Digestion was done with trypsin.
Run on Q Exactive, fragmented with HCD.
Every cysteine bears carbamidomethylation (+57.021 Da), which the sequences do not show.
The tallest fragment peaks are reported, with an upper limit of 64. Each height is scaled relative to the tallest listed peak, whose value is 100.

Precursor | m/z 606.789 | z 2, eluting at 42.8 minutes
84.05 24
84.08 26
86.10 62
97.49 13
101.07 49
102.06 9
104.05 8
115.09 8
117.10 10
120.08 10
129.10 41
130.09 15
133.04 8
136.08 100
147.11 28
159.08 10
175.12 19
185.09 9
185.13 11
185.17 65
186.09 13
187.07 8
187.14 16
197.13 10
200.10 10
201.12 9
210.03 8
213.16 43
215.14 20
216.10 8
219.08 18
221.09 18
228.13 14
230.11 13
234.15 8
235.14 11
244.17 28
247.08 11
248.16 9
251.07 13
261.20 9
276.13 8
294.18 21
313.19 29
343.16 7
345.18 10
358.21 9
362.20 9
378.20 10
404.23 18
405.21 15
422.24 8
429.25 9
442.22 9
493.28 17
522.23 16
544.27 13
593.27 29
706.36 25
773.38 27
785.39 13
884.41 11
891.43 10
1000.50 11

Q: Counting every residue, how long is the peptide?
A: 11 residues long.

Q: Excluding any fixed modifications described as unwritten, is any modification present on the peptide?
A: None to report.

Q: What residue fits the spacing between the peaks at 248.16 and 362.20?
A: Gap of 114.04 observed, consistent with residue mass 114.04 for asparagine (N).

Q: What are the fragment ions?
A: 147.11 is y1 +K, 248.16 is y2 +T, 362.20 is y3 +N, 522.23 is y4 +C, 593.27 is y5 +A, 706.36 is y6 +L, 891.43 is y8 +GQ, 221.09 is b2 +YG, 129.10 is y1-H2O, 130.09 is y1-NH3, 345.18 is y3-NH3, 216.10 is int GTG, 313.19 is int QLA, 84.05 is immonium Q-NH3, 84.08 is immonium K-NH3, 86.10 is immonium L/I, 101.07 is immonium Q, 133.04 is immonium C(cam), 136.08 is immonium Y

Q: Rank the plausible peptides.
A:
#1 YGTGQLACNTK (99%)

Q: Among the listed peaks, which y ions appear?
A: y1, y2, y3, y4, y5, y6 and y8.

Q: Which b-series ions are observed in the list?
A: b2.